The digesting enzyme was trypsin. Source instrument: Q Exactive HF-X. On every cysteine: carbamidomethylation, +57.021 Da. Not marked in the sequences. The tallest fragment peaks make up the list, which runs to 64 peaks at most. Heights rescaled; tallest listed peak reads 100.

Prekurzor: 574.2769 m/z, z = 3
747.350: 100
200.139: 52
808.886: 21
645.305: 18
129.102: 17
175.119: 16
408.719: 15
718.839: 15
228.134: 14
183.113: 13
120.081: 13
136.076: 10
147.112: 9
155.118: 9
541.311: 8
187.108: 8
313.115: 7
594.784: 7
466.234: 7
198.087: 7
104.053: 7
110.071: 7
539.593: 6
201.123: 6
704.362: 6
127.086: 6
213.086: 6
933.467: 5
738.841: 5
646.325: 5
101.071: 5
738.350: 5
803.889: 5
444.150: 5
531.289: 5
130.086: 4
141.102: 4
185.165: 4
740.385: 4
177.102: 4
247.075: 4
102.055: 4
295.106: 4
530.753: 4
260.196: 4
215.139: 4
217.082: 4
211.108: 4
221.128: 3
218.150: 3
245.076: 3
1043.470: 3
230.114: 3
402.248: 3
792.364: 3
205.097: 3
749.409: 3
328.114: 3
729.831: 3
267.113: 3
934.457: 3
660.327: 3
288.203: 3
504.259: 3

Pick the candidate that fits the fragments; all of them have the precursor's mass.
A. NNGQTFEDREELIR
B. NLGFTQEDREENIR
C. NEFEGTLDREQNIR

It's B: NLGFTQEDREENIR. Matched b and y ion counts: 3 for A, 14 for B and 4 for C.

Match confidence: confident
Peak assignments: 747.350 is y12++; 200.139 is a2+; 645.305 is y10++; 175.119 is y1+; 408.719 is y6++; 718.839 is y11++; 228.134 is b2+; 120.081 is F immonium; 594.784 is y9++; 466.234 is y7++; 738.841 is y12-NH3++; 101.071 is Q immonium; 738.350 is y12-H2O++; 803.889 is y13++; 531.289 is y4+; 177.102 is internal GF-CO; 102.055 is E immonium; 530.753 is y8++; 217.082 is internal ED-CO; 211.108 is b2-NH3+; 245.076 is internal ED; 230.114 is internal TQ; 402.248 is y3+; 205.097 is internal GF; 660.327 is y5+; 288.203 is y2+